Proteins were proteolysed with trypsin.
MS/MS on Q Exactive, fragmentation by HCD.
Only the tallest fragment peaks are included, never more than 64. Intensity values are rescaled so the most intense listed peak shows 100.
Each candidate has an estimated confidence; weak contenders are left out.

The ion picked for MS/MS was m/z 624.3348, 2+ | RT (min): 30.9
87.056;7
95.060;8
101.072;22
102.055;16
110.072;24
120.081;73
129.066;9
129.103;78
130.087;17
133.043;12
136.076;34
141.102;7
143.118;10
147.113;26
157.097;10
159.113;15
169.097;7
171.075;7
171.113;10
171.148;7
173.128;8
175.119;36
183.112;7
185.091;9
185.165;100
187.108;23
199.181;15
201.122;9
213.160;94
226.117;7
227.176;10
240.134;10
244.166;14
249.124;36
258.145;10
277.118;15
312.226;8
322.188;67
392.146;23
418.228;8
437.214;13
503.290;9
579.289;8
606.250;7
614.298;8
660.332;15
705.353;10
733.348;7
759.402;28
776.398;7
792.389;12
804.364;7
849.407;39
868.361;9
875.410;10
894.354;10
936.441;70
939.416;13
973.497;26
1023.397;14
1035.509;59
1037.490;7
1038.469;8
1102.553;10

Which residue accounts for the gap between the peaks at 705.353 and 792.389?
The peaks are 87.036 apart, matching serine (S) with residue mass 87.032.

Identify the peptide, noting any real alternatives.
LVVSGSSDNTIR
Conf.: 99%
Other possibilities: none in contention

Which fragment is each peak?
175.119 y(1)+ | 503.290 y(4)+ | 705.353 y(6)+ | 792.389 y(7)+ | 849.407 y(8)+ | 936.441 y(9)+ | 1035.509 y(10)+ | 213.160 b(2)+ | 312.226 b(3)+ | 185.165 a(2)+ | 87.056 immonium N
Another precursor seems to contribute: FEDVVNQSSPK, charge 2, m/z 625.31; its peaks: 147.113 y(1)+ | 244.166 y(2)+ | 277.118 b(2)+ | 392.146 b(3)+ | 418.228 y(4)+ | 660.332 y(6)+ | 759.402 y(7)+ | 973.497 y(9)+